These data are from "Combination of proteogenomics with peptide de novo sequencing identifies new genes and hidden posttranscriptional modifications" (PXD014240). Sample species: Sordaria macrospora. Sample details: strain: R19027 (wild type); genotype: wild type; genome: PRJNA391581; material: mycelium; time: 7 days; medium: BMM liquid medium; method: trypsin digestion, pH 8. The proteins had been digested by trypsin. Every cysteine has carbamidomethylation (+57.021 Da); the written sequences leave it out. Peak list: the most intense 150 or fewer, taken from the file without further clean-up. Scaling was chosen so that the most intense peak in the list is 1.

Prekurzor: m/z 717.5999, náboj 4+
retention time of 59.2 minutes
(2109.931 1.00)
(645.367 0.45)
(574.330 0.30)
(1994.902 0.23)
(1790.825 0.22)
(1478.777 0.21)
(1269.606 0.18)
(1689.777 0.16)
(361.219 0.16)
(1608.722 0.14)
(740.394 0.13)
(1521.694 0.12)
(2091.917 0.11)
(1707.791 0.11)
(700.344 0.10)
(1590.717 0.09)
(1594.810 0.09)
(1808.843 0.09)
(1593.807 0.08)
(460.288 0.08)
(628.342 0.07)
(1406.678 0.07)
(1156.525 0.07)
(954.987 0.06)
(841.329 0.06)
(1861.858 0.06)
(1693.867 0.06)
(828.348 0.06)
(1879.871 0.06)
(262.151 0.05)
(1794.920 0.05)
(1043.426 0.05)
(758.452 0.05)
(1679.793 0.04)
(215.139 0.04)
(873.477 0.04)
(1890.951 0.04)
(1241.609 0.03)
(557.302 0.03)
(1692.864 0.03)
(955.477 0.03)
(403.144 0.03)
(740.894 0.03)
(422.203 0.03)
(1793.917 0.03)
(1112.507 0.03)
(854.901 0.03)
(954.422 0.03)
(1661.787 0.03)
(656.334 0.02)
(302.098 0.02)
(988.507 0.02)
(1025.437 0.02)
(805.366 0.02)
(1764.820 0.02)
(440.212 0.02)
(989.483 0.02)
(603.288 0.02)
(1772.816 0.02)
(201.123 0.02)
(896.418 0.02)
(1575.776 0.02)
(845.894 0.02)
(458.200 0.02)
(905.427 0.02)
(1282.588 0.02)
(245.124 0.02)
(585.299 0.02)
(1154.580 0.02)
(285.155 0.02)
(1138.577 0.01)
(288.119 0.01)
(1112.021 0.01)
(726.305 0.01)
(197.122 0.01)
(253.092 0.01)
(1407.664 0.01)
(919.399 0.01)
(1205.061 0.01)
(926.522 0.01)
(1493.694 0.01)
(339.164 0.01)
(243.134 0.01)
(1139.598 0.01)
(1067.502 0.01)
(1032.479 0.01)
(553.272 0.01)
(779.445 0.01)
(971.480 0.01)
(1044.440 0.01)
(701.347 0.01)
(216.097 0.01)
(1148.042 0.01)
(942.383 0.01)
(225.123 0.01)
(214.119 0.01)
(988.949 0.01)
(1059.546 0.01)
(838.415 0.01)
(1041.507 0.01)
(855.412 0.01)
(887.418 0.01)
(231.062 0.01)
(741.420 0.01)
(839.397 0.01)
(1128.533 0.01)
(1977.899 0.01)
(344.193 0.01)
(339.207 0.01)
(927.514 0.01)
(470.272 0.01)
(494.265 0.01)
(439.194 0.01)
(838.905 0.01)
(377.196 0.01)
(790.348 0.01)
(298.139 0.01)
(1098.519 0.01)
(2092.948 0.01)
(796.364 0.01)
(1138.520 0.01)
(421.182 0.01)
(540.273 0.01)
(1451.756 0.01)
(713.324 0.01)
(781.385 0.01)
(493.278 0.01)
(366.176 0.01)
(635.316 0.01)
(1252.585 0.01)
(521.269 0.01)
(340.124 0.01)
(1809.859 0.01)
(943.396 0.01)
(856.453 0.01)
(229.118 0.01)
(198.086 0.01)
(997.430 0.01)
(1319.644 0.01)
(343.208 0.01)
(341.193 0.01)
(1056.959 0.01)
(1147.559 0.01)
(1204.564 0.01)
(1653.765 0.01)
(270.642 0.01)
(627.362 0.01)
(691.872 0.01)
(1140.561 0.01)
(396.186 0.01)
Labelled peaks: 262.15 y2 | 361.22 y3 | 460.29 y4 | 574.33 y5 | 645.37 y6 | 758.45 y7 | 873.48 y8 | 988.51 y9 | 1059.55 y10 | 302.10 b3 | 458.20 b4 | 713.32 b7 | 828.35 b8 | 942.38 b9 | 1156.53 b11 | 1269.61 b12 | 1406.68 b13 | 1521.69 b14 | 1608.72 b15 | 1707.79 b16 | 1808.84 b17 | 1879.87 b18 | 1994.90 b19 | 2109.93 b20 | 245.12 y2-NH3 | 343.21 y3-H2O | 344.19 y3-NH3 | 557.30 y5-NH3 | 627.36 y6-H2O | 628.34 y6-NH3 | 741.42 y7-NH3 | 856.45 y8-NH3 | 971.48 y9-NH3 | 521.27 y10-H2O++ | 954.99 y18-NH3++ | 1025.44 b10-H2O | 1138.52 b11-H2O | 1252.59 b12-NH3 | 1590.72 b15-H2O | 1689.78 b16-H2O | 845.89 b16-NH3++ | 1790.83 b17-H2O | 896.42 b17-NH3++ | 1861.86 b18-H2O | 988.95 b19-H2O++ | 2091.92 b20-H2O | 1128.53 a11 | 1241.61 a12 | 1493.69 a14 | 1679.79 a16 | 198.09 int NT-H2O | 201.12 int VT | 214.12 int NV | 215.14 int TL | 216.10 int NT | 229.12 int DI | 231.06 int DD | 253.09 int HD | 285.16 int ANV | 288.12 int TAD | 340.12 int HDS | 366.18 int IHD | 403.14 int TADD | 439.19 int HDSV | 1809.86 b17 isotope
Top candidate: DGERPTGDNTLIHDSVTADDIANVVSR (0.99)
Mods: none
Molecular formula: C117H191N37O47
Bond coverage: 20 of 26
Protein match: Clp ATPase C-terminal domain-containing protein (SMACR_05731, A0A8S8ZH05)
Protein positions: 405-431
Neutral mass: 2866.370 Da
Probably co-isolated: ELNTVDPSRPDLLPPEMAR (3+, m/z 717.37): 243.13 b2 | 377.20 y3 | 603.29 y5 | 700.34 y6 | 1478.78 y13 | 1593.81 y14 | 1692.86 y15 | 1793.92 y16